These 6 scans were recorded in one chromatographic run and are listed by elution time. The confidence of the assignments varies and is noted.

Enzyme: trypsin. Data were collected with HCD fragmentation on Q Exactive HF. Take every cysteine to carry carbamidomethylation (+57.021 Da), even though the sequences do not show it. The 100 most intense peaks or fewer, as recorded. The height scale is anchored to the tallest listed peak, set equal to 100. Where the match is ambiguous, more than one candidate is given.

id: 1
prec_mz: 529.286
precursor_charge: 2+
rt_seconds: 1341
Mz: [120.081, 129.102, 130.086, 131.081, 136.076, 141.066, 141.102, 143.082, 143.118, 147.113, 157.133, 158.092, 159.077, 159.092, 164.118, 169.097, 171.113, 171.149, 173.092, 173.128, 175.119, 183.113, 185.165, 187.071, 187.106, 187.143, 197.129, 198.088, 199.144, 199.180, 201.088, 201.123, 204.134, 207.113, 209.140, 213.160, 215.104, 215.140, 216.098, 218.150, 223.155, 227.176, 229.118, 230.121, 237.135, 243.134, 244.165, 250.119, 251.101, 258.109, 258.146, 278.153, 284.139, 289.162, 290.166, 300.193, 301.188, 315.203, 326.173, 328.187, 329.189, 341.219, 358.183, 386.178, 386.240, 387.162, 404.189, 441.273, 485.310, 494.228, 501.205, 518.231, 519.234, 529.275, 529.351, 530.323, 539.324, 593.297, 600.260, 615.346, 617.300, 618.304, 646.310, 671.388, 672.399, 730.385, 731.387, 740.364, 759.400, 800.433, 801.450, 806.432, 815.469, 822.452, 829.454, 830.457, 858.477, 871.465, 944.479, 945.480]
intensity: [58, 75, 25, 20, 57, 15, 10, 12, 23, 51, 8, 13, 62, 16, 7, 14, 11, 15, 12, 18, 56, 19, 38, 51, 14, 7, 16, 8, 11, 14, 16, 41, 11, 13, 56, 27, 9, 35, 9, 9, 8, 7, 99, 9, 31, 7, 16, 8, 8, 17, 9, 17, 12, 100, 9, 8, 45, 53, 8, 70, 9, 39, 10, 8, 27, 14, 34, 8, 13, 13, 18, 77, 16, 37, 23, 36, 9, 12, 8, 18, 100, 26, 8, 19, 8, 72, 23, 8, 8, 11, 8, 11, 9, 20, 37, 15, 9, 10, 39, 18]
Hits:
1. IDVLVNN[Deamidated]GGR - 0.99
Modifications: deamidation on N7 | Intensity explained: 38% | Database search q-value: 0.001 | Protein: Dehydrogenase/reductase 7 (DHRS7, A0A8V0Z0D4) | Protein's organism: Gallus gallus | Precursor neutral mass: 1056.557 Da
Labelled peaks: y3 289.162 | y6 617.300 | b2 229.118 | y5 518.231 | y7 730.385 | b3 328.187 | y1 175.119 | a2 201.123 | y9 944.479 | y8 829.454 | y4 404.189 | y6 M+1 618.304 | y7 M+1 731.387 | y5-NH3 501.205 | y9 M+1 945.480 | y5 M+1 519.234 | y8 M+1 830.457 | y4-NH3 387.162 | y1-NH3 158.092 | b3 M+1 329.189 | y3 M+1 290.166 | b2 M+1 230.121 | b4 441.273 | y4-H2O 386.178 | a3 300.193

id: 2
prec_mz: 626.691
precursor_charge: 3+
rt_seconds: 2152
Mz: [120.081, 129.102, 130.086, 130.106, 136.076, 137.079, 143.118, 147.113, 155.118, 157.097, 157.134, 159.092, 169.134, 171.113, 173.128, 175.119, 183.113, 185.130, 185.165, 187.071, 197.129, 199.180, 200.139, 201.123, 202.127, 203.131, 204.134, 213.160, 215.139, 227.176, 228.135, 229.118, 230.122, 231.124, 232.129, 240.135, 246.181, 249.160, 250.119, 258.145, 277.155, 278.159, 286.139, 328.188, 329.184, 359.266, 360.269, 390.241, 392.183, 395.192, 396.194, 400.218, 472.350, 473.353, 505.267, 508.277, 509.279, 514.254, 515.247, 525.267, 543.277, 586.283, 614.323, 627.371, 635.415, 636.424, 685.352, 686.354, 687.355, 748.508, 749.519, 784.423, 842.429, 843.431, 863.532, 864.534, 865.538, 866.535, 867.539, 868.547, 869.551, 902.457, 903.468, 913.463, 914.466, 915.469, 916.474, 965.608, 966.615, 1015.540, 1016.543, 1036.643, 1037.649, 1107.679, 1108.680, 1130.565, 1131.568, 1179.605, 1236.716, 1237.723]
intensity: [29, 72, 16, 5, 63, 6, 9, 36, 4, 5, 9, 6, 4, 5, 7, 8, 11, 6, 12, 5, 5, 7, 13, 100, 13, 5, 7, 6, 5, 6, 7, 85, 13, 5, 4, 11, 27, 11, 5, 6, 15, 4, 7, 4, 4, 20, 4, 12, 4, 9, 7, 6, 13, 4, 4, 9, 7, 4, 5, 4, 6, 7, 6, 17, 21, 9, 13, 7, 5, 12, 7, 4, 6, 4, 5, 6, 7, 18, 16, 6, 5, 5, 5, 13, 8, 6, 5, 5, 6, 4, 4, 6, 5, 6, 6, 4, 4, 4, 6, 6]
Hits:
1. VEVGEKEAAVDLYIIVK via the M+3 peak - 0.99
Modifications: none | Intensity explained: 68% | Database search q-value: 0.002 | Precursor neutral mass: 1877.051 Da (M+3 peak)
Labelled peaks: a2 201.123 | b2 229.118 | y1-H2O 129.102 | Imm-Y 136.076 | y1 147.113 | y2 246.181 | y5 635.415 | y3 359.266 | y7 M+3 866.535 | y1-NH3 130.086 | int(LY) 277.155 | y4 472.350 | a2 M+1 202.127 | b2 M+1 230.122 | b9 913.463 | y6 748.508 | int(LYI) 390.241 | int(IV-CO) 185.165 | int(LY-CO) 249.160 | int(EK-H2O) 240.135 | int(AV-CO) 143.118 | y5 M+1 636.424 | b9 M+1 914.466 | int(II-CO) 199.180 | y7 M+2 865.538 | int(EVG) 286.139 | b8 842.429 | int(II) 227.176 | int(EK) 258.145 | y7 M+1 864.534 | int(IV) 213.160 | Imm-Y M+1 137.079 | b9 M+2 915.469 | int(KEAA) 400.218 | int(AV) 171.113 | y7 863.532 | int(GE) 187.071 | int(VG) 157.097 | b9 M+3 916.474 | y1-H2O M+1 130.106 | b2 M+2 231.124 | int(KEA) 329.184 | int(DLY) 392.183 | b5 514.254 | y3 M+1 360.269 | y4 M+1 473.353 | b3 328.188 | b8 M+1 843.431 | int(DLYI) 505.267 | int(LY) M+1 278.159

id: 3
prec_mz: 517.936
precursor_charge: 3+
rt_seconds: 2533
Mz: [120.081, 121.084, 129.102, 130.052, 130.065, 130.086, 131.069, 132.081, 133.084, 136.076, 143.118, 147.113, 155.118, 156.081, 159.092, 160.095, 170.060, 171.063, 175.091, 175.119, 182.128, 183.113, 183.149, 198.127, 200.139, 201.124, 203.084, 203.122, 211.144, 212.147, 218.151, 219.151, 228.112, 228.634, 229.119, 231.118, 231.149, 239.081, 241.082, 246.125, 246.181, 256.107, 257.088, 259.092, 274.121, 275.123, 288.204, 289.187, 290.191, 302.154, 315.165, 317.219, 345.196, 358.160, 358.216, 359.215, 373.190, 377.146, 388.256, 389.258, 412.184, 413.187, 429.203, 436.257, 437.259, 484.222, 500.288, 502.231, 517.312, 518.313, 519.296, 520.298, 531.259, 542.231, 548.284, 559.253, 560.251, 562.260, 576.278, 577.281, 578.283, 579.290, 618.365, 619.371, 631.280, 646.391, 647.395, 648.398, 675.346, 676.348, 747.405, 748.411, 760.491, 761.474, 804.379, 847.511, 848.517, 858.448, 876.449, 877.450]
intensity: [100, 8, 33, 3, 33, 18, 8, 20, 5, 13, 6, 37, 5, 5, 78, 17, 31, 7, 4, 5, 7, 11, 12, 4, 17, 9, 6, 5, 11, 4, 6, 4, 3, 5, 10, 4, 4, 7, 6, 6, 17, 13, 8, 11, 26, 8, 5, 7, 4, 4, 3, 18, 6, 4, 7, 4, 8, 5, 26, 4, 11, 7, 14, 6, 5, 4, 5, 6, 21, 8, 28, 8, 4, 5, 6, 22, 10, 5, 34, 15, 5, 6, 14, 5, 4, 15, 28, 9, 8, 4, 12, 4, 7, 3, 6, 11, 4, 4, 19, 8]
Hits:
1. KADNFVEEVMAAVK via the M+1 peak - 0.99
Modifications: none | Intensity explained: 46% | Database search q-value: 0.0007 | Precursor neutral mass: 1550.786 Da (M+1 peak)
Labelled peaks: Imm-F 120.081 | y1 147.113 | b5 576.278 | y1-H2O 129.102 | y4 388.256 | int(MAA) 274.121 | b5-NH3 559.253 | y8 876.449 | y1-NH3 130.086 | y3 317.219 | y2 246.181 | b2 200.139 | b5 M+1 577.281 | y6 618.365 | y7 747.405 | b2-NH3 183.113 | b4-NH3 412.184 | b5-NH3 M+1 560.251 | b6 675.346 | int(VMAA) 373.190 | y8 M+1 877.450 | Imm-F M+1 121.084 | int(MAA) M+1 275.123 | b2-H2O 182.128 | a5 548.284 | y6 M+1 619.371 | b5 M+2 578.283 | int(DNF) 377.146 | int(VEE) 358.160 | y4 M+1 389.258 | b6 M+1 676.348 | y7 M+1 748.411 | int(VMA) 302.154 | b3 315.165

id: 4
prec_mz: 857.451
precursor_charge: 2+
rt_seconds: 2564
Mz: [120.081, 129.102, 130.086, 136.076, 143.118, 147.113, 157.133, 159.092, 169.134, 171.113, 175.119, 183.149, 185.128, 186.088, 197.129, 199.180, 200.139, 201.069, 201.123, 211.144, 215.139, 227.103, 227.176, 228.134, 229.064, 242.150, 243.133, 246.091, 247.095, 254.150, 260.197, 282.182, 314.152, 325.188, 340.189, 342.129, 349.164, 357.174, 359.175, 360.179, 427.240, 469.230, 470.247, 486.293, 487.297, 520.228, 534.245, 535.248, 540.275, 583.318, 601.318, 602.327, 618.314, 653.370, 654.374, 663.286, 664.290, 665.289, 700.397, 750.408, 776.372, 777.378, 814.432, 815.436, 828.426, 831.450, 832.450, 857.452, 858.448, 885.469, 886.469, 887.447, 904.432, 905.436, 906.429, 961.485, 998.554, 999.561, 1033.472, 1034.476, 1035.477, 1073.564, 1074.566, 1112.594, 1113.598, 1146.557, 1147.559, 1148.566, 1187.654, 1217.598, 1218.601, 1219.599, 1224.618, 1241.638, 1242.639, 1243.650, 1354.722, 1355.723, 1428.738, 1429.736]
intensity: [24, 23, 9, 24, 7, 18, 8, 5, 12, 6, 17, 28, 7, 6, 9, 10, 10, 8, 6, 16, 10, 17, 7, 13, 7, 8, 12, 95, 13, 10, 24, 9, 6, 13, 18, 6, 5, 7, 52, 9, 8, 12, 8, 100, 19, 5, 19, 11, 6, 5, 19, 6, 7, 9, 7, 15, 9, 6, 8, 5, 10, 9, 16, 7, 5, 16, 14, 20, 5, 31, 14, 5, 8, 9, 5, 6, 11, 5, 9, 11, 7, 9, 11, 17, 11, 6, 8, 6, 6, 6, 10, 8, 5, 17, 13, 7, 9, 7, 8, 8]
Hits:
1. MNLLENLANVDPEIK via the M+1 peak - 0.99
Modifications: none | Intensity explained: 52% | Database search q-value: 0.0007 | Precursor neutral mass: 1712.887 Da (M+1 peak)
Labelled peaks: y4 486.293 | b2 246.091 | b3 359.175 | y8 885.469 | y2 260.197 | y1-H2O 129.102 | y5 601.318 | y4 M+1 487.297 | int(PEI) 340.189 | y1 147.113 | y11 1241.638 | int(PE) 227.103 | y7 814.432 | y8 M+1 886.469 | int(NL) 228.134 | b2 M+1 247.095 | y11 M+1 1242.639 | int(LE) 243.133 | y9 998.554 | int(LL-CO) 199.180 | int(NL-CO) 200.139 | int(LE-CO) 215.139 | y1-NH3 130.086 | b3 M+1 360.179 | y12 1354.722 | int(LA-CO) 157.133 | int(LA) 185.128 | y7 M+1 815.436 | b2-NH3 229.064 | y12 M+1 1355.723 | int(LL) 227.176 | y11 M+2 1243.650 | y5 M+1 602.327 | int(AN) 186.088 | int(DPE) 342.129 | y11-NH3 1224.618 | y9 M+1 999.561 | b7 828.426

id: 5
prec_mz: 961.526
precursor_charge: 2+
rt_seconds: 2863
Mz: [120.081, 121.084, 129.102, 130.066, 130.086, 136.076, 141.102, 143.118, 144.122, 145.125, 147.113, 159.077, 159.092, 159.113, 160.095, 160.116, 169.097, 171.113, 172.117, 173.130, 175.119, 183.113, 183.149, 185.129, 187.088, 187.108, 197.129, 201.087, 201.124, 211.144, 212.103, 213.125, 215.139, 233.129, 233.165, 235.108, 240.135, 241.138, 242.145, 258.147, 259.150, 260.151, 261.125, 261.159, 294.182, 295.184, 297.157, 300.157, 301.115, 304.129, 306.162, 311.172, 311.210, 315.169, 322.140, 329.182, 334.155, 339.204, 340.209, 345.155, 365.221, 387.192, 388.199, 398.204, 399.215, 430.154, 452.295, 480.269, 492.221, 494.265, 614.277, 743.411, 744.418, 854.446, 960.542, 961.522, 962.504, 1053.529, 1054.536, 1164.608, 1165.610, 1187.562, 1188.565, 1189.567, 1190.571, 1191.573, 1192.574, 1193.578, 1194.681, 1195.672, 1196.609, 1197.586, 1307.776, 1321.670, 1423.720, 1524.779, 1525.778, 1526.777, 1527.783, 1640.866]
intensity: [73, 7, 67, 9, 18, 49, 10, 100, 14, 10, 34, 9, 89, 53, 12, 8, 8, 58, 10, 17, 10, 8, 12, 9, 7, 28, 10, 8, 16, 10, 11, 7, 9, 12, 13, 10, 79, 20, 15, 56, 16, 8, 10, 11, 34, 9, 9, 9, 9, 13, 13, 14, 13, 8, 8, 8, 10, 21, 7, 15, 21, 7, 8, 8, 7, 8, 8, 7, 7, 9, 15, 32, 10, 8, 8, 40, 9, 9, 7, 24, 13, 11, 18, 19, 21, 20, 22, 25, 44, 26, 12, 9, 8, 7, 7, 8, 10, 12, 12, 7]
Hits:
1. DGQELALPILQPAELWK via the M+1 peak - 0.75
Precursor neutral mass: 1921.037 Da (M+1 peak)
Labelled peaks: Imm-W 159.092 | y1-H2O 129.102 | y10 1194.681 | y1 147.113 | y6 743.411 | y1-NH3 130.086 | b6 614.277 | Imm-W M+1 160.095 | y6 M+1 744.418 | b3 301.115 | y11 1307.776 | y7-NH3 854.446 | b4 430.154

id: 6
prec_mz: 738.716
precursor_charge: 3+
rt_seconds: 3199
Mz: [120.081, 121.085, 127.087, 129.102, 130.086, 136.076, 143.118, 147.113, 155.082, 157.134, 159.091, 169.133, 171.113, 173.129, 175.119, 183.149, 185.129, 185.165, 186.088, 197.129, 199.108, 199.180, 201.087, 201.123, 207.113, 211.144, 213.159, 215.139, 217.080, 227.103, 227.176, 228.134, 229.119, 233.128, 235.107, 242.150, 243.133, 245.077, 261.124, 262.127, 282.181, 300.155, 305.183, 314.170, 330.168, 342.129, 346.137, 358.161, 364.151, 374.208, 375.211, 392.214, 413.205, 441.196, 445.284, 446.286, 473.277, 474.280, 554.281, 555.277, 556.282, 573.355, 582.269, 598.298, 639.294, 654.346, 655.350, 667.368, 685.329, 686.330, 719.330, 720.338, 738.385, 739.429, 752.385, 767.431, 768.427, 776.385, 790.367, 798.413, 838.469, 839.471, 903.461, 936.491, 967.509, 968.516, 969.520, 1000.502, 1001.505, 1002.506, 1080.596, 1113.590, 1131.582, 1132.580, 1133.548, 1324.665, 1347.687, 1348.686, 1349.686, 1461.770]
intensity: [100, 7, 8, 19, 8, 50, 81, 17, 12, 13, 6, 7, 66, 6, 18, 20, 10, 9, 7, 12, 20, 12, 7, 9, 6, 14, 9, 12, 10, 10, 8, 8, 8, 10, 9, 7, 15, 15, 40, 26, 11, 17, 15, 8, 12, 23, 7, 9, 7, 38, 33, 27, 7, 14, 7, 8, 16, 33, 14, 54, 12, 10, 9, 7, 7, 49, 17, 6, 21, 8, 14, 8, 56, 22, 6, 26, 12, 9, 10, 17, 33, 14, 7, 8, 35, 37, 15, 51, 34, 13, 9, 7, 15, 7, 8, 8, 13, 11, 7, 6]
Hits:
1. GIEFSELLDEIEAIVYSGTK via the M+1 peak - 0.99
Modifications: none | Intensity explained: 57% | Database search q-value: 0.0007 | Precursor neutral mass: 2213.126 Da (M+1 peak)
Labelled peaks: Imm-F 120.081 | a2 143.118 | b2 171.113 | precursor^3 738.385 | y5 555.277 | Imm-Y 136.076 | y6 654.346 | y4-H2O 374.208 | y9 M+1 968.516 | y9 967.509 | y8 838.469 | y4 392.214 | y7 767.431 | y1-H2O 129.102 | b3 300.155 | y6 M+1 655.350 | y1 147.113 | y3 305.183 | int(DE) 245.077 | int(IE) 243.133 | y9 M+2 969.520 | y8 M+1 839.471 | int(AI-CO) 157.134 | int(IE-CO) 215.139 | int(LL-CO) 199.180 | int(SEL) 330.168 | y5 M+1 556.282 | int(SE) 217.080 | int(AI) 185.129 | int(IV) 213.159 | b7 776.385 | int(LDE) 358.161 | int(LD-CO) 201.123 | int(FS) 235.107 | int(IV-CO) 185.165 | y10 1080.596 | y1-NH3 130.086 | y12 1324.665 | int(IEA) 314.170 | int(LD) 229.119 | int(LL) 227.176 | int(EFS) 364.151 | Imm-F M+1 121.085 | int(EA) 201.087 | int(FS-CO) 207.113